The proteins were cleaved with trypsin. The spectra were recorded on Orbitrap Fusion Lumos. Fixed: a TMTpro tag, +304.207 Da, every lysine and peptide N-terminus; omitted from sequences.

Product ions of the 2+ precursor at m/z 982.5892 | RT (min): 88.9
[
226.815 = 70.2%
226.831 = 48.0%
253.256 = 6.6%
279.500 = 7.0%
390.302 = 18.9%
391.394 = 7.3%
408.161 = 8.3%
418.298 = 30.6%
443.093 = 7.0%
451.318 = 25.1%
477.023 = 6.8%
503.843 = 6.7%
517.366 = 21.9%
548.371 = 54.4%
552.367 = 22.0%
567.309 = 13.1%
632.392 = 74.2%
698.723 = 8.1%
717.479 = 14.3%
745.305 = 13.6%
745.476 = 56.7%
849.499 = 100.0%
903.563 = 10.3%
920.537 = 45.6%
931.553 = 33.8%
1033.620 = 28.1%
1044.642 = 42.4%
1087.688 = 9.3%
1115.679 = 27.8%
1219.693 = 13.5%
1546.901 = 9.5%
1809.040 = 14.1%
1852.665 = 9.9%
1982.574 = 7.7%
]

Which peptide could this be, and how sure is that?
- IVDIWLAPAETK	almost certain

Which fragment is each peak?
{"451.318": "y1 +K", "552.367": "y2 +T", "849.499": "y5 +PAE", "920.537": "y6 +A", "1033.620": "y7 +L", "1219.693": "y8 +W", "418.298": "b1 +I", "517.366": "b2 +V", "632.392": "b3 +D", "745.476": "b4 +I", "931.553": "b5 +W", "1044.642": "b6 +L", "1115.679": "b7 +A", "390.302": "a1", "717.479": "a4", "903.563": "a5", "1087.688": "a7"}

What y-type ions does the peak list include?
y1, y2, y5, y6, y7 and y8.

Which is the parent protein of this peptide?
Hemolysin-type calcium binding protein / bacteriocin (frpC, Q6ML14), residues 403 to 414.

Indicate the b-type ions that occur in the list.
b1, b2, b3, b4, b5, b6 and b7.